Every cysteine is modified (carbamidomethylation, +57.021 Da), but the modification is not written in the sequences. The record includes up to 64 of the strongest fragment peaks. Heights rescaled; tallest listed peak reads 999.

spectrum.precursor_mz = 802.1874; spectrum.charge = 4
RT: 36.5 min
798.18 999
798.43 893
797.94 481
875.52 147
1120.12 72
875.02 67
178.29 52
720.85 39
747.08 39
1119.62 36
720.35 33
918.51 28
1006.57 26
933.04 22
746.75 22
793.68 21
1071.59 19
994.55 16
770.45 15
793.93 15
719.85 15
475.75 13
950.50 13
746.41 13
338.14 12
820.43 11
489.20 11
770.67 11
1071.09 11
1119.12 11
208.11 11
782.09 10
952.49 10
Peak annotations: no assignments
Interpretation: none found
Precursor neutral mass: 3204.720 Da

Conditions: Sample organism: Escherichia coli. Conditions of this sample: fraction: peptide SEC fraction 6. The protease used was trypsin. Instrument: Orbitrap Fusion Lumos, HCD.